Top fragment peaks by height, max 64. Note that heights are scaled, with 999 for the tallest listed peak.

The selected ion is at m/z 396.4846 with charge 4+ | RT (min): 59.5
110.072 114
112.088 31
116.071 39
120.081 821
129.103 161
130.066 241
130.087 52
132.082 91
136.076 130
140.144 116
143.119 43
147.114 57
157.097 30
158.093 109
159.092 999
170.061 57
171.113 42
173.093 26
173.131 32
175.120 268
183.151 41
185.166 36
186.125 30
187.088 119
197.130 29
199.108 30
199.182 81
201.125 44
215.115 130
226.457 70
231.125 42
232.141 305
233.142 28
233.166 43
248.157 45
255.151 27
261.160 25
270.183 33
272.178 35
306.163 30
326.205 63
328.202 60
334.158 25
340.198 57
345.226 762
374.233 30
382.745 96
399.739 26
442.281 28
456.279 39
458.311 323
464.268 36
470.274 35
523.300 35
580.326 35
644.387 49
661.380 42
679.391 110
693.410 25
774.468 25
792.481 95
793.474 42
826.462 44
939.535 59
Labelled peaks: imm H (110.072), imm R-NH3 (112.088), imm F (120.081), internal GV-CO (129.103), internal IG-CO (143.119), internal GV (157.097), y1-NH3 (158.093), imm W (159.092), internal IG (171.113), internal SI-CO (173.131), y1 (175.120), b2 (186.125), internal SI (201.125), y2-NH3 (215.115), y2 (232.141), internal LF-CO (233.166), internal LF (261.160), internal IGV (270.183), internal FW-CO (306.163), y3-NH3 (328.202), internal FW (334.158), b7^2+ (340.198), y3 (345.226), y4 (458.311), b9^2+ (470.274), b5 (523.300), b6 (580.326), y5 (644.387), b7-H2O (661.380), b7 (679.391), b8-H2O (774.468), b8 (792.481), b9 (939.535)
Sequence: GKHSIGVLFWLLGR
Assignment confidence: near certain
Modified residues: none
Formula: C76H119N21O16
Calculated mass: 1581.9144 Da
Precursor error: -3.2 ppm
Share of listed intensity explained: 73%
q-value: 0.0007
Measured neutral mass: 1581.909 Da

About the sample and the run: Digestion of the proteins employed trypsin. Fragmentation used: HCD.